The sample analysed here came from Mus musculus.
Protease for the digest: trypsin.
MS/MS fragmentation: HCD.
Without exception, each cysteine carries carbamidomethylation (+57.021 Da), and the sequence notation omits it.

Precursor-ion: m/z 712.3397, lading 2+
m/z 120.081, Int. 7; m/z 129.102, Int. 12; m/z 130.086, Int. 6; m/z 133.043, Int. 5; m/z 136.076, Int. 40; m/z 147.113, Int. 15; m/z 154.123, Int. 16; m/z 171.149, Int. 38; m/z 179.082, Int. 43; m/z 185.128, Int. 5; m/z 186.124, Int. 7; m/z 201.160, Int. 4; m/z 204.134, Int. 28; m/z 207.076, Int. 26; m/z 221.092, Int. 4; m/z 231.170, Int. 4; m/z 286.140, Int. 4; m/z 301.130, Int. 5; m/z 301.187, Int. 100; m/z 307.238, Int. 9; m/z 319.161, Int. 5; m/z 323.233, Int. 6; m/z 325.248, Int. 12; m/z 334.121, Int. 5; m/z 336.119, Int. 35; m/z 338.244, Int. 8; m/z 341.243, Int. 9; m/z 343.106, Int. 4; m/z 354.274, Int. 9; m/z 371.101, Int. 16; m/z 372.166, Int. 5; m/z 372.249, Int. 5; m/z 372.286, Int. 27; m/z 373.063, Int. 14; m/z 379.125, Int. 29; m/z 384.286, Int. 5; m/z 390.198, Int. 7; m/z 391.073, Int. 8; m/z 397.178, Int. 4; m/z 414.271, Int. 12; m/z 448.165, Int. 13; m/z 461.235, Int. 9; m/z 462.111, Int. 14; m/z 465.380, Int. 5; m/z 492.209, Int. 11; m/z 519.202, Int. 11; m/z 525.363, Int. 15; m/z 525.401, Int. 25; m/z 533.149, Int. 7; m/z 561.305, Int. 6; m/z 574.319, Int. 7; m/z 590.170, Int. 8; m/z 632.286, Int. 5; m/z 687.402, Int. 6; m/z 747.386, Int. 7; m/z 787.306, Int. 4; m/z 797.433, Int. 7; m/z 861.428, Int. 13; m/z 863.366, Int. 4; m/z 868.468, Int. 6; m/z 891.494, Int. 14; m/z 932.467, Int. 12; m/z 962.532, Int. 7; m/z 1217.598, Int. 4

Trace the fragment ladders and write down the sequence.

Given a precursor m/z of 712.3397 and a charge of 2+, the neutral mass equals 1422.665 Da.

y ladder from the C-terminus, baseline water + proton = 19.018:
y1 147.113: +128.095 = K
y2 204.134: +57.021 = G
y3 301.187: +97.053 = P
y4 414.271: +113.084 = L/I
y5 561.305: +147.034 = M(+15.99)
y6 747.386: +186.081 = W
y7 861.428: +114.042 = N
y8 932.467: +71.039 = A
y? 1217.598: +285.131 = a gap that may be E + R, or V + W (this step gives no order)
From the last y ion to the whole peptide (MH+): 206.07 = Y with the terminal +43.01

b ions: N-terminus first, starting mass one proton (1.007):
b1 207.076: +206.069 = Y with the terminal +43.01
b3 379.125: +172.049 = a gap that may be D + G (this step gives no order)
b4 492.209: +113.084 = L/I
b? 863.366: +371.157 = an open gap

Partial sequence: [Carbamyl]-Y<172.049>LANWM[Oxidation]LPGK. Leu and Ile weigh the same, so both are written L.

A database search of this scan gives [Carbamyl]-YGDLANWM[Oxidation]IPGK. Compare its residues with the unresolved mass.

172.049 = GD (calculated 172.048)
Peptide mass: 1422.660 Da (calculated).

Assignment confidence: 85%
Peak assignments: 129.102 y1-18 | 130.086 y1-17 | 136.076 Y immonium | 147.113 y1 | 179.082 a1 | 185.128 internal-LA | 186.124 y2-18 | 204.134 y2 | 207.076 b1 | 286.140 internal-GDL | 301.130 internal-NW | 301.187 y3 | 334.121 internal-WM[Oxidation] | 372.166 internal-ANW | 379.125 b3 | 414.271 y4 | 448.165 internal-NWM[Oxidation] | 492.209 b4 | 519.202 internal-ANWM[Oxidation] | 561.305 y5 | 747.386 y6 | 797.433 y7-64 | 861.428 y7 | 863.366 b7 | 868.468 y8-64 | 932.467 y8 | 1217.598 y11